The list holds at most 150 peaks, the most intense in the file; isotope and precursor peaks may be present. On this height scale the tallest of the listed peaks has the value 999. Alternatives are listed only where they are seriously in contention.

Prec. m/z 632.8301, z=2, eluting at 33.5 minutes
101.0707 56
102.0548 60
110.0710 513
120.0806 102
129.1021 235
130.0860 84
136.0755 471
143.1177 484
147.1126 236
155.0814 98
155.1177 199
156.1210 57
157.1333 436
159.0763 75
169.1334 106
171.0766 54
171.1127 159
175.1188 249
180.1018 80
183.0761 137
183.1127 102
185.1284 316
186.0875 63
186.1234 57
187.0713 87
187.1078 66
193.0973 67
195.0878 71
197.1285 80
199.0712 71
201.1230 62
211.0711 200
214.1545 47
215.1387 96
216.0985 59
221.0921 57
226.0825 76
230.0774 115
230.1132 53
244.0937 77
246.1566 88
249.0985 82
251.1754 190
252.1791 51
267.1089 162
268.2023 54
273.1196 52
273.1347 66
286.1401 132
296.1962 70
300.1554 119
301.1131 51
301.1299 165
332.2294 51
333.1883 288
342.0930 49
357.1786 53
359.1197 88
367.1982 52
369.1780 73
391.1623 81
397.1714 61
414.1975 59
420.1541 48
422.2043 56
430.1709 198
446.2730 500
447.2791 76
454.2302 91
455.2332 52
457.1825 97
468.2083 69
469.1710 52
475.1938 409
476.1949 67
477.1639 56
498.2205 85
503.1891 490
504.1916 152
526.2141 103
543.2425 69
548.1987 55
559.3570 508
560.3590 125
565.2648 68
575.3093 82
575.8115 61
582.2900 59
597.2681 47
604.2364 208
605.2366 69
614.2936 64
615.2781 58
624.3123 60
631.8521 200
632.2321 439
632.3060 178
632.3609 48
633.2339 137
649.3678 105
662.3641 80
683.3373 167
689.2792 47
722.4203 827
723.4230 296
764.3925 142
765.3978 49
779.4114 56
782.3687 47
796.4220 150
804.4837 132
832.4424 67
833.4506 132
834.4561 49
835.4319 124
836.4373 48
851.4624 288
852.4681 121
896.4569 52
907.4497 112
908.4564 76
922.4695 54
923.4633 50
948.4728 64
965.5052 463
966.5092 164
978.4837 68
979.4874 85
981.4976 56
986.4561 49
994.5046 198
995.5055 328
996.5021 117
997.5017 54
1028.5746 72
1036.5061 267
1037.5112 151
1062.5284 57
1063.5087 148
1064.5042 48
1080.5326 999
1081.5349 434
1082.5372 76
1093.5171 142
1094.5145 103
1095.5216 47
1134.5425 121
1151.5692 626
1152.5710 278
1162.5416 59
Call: IADNEYILSAR (almost certain, 99%)
Calculated mass: 1263.6459 Da
Error: -0.2 ppm
Share of listed intensity explained: 45%
Neutral mass: 1263.646 Da
Peak labels: y1 at 175.1188, y2 at 246.1566, y3 at 333.1883, y4 at 446.2730, y5 at 559.3570, y6 at 722.4203, y7 at 851.4624, y8 at 965.5052, y9 at 1080.5326, y10 at 1151.5692, b2 at 185.1284, b3 at 300.1554, b4 at 414.1975, b5 at 543.2425, y7-H2O at 833.4506, y8-NH3 at 948.4728, y9-H2O at 1062.5284, y9-NH3 at 1063.5087, y10-NH3 at 1134.5425, b4-NH3 at 397.1714, b5-NH3 at 526.2141, b6-NH3 at 689.2792, a2 at 157.1333, precursor-NH3²⁺ at 624.3123, internal-SA at 159.0763, internal-LS-H2O at 183.1127, internal-AD at 187.0713, internal-LS at 201.1230, internal-NE-CO at 216.0985, internal-NE-H2O at 226.0825, internal-DN at 230.0774, internal-NE at 244.0937, internal-ADN at 301.1131, internal-DNE at 359.1197, E immonium at 102.0548, Y immonium at 136.0755, y4 M+1 at 447.2791, y5 M+1 at 560.3590, y6 M+1 at 723.4230, y7-H2O M+1 at 834.4561, y7 M+1 at 852.4681, y8 M+1 at 966.5092, y9-NH3 M+1 at 1064.5042, y9 M+1 at 1081.5349, y9 M+2 at 1082.5372, y10 M+1 at 1152.5710

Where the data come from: The sample originates from Prevotella intermedia ATCC 25611 = DSM 20706. The proteins were cleaved with trypsin. Spectra were acquired on Orbitrap Fusion Lumos.